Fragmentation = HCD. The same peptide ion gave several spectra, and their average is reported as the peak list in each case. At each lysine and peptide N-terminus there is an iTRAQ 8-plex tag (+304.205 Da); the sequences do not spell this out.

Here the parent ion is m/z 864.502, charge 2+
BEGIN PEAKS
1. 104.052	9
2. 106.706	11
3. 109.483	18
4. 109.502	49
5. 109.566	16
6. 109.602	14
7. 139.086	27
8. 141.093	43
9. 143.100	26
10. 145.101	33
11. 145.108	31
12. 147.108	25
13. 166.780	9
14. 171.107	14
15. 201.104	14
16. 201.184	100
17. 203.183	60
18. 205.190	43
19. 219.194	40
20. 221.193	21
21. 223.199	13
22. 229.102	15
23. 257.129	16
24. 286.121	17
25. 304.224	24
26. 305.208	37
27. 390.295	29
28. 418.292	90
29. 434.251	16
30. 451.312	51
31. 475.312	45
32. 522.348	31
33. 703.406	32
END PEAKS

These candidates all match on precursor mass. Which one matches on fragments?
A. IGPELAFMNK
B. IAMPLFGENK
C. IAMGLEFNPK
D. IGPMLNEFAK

Choose D, IGPMLNEFAK. Ion types: b and y; matched: 3 for A, 2 for B, 2 for C and 5 for D.

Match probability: 0.99
Labelled peaks: 104.052 = Imm-M, 286.121 = internal-GPM, 305.208 = tag ion, 390.295 = a1, 418.292 = b1, 451.312 = y1, 475.312 = b2, 522.348 = y2, 703.406 = b4